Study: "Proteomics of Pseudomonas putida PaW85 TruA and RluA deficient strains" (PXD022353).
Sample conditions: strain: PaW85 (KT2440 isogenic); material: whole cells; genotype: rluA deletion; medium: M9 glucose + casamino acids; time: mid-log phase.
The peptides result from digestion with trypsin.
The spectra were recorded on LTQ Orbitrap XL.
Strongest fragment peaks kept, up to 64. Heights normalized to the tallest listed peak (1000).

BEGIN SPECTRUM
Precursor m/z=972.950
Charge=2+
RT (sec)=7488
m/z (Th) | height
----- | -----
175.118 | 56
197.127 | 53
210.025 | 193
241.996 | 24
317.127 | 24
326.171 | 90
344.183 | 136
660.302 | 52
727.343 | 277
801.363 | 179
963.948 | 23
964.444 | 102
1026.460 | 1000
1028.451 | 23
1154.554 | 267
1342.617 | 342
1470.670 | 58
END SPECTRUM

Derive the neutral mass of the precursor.
Applying (m/z − 1.00728) × 2 yields 1943.885 Da.

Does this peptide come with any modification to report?
None to report.

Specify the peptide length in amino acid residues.
A total of 16 residues.

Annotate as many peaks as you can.
y1 +R: 175.12
y5: 727.34
y8 +PSD: 1026.46
y9 +K: 1154.55
y11 +GM: 1342.62
y12 +Q: 1470.67
y13^2 +M: 801.36
b3 +LTE: 344.18
b6 +MQG: 660.30
b2-18: 197.13
b3-18: 326.17
p-18^2: 963.95
p-17^2: 964.44
int MQG: 317.13

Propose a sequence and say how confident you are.
- LTEMQGMKPSDFNQYR [firm, 99%]